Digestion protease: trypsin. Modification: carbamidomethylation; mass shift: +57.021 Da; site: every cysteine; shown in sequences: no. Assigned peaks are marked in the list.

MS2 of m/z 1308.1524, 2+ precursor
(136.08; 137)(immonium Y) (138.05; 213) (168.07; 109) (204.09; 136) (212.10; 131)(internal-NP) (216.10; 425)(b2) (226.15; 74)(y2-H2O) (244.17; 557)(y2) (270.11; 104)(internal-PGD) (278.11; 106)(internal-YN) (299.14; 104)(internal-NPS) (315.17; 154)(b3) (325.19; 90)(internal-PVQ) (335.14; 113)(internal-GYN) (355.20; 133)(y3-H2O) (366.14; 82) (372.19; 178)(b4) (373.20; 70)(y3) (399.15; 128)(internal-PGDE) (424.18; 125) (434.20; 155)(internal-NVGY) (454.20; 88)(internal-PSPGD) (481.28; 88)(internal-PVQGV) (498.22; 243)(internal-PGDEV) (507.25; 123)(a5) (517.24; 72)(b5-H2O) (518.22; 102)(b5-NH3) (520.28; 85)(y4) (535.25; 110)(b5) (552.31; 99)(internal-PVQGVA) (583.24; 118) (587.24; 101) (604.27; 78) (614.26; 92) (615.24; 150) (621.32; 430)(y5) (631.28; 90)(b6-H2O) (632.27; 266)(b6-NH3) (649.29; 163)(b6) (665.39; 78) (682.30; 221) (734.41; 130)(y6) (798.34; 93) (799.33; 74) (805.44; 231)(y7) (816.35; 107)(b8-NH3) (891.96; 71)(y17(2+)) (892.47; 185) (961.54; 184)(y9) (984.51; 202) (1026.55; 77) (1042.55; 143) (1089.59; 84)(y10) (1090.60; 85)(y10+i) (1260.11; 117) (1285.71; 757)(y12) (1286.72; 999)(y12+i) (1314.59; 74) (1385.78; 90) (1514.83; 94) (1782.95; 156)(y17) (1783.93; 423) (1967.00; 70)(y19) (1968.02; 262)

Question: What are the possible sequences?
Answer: TNVGYNPSPGDEVPVQGVAITFEPK (99%)

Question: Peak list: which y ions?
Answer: y2, y3, y4, y5, y6, y7, y9, y10, y12, y17 and y19.